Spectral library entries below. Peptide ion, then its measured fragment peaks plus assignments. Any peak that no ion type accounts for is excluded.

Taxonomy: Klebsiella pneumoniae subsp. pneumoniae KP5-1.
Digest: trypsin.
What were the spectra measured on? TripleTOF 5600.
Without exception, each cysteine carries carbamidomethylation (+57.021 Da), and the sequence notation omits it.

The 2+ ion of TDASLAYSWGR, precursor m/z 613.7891
(175.11,9) y(1), (217.08,20) b(2), (288.12,28) b(3), (461.24,12) y(8)-H2O++, (470.23,16) y(8)++
(488.24,28) b(5), (505.25,51) y(4), (541.25,28) b(6)-H2O, (559.28,16) b(6), (668.31,79) y(5)
(739.36,100) y(6), (852.43,79) y(7), (853.45,13) y(7) iso1, (939.46,55) y(8), (977.41,8) b(9)-H2O
(995.43,20) b(9), (1010.49,83) y(9)
Certainty: 0.99

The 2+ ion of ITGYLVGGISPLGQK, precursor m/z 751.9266
(257.16,13) y(2)-H2O, (322.14,27) internal TGY, (435.22,39) b(4), (542.34,26) y(5), (629.39,33) y(6)
(647.37,30) b(6), (799.45,26) y(8), (839.46,15) y(9)-NH3, (856.50,100) y(9), (955.56,94) y(10)
(1068.63,66) y(11), (1288.72,52) y(13)
Certainty: 0.99

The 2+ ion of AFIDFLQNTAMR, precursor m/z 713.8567
(191.12,8) a(2), (219.11,48) b(2), (376.18,8) internal FID, (566.29,12) a(5), (592.30,20) y(5)
(594.28,40) b(5), (604.80,16) y(10)++, (720.34,81) y(6), (833.44,59) y(7), (980.48,40) y(8)
(1095.53,100) y(9), (1208.59,42) y(10), (1252.55,9) b(11)
Certainty: 0.99

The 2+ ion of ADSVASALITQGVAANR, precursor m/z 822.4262
(175.12,19) y(1), (431.22,43) y(4), (530.29,19) y(5), (584.27,37) b(7)-H2O, (587.32,31) y(6)
(698.38,31) y(7)-NH3, (715.36,32) b(8), (816.43,100) y(8), (929.50,56) b(10), (1042.57,100) y(10)
(1057.53,25) b(11), (1200.66,87) y(12), (1213.59,85) b(13), (1271.69,56) y(13)
Certainty: 0.90

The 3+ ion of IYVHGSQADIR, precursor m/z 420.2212
(249.17,24) a(2), (277.16,20) b(2), (288.21,63) y(2), (474.26,14) y(4), (602.32,10) y(5)
(689.36,10) y(6), (746.37,39) y(7), (883.43,14) y(8), (982.50,52) y(9), (1127.60,19) y(10)-H2O
(1145.56,100) y(10)
Certainty: 0.99

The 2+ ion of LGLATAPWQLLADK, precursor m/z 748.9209
(284.20,17) b(3), (333.18,11) y(3), (343.20,8) internal GLAT, (355.22,13) b(4), (412.19,9) internal PWQ
(428.28,3) a(5), (438.28,8) b(5)-H2O, (446.24,10) y(4), (456.27,6) b(5), (509.31,21) b(6)-H2O
(527.31,6) b(6), (638.37,6) internal PWQLL, (683.35,3) y(13)-H2O++, (873.48,7) y(7), (920.50,3) b(9)-H2O
(970.54,100) y(8), (1041.56,45) y(9), (1142.61,38) y(10), (1164.68,4) b(11), (1213.65,22) y(11)
(1235.74,2) b(12), (1308.75,4) y(12)-H2O, (1383.74,7) y(13)
Certainty: 0.99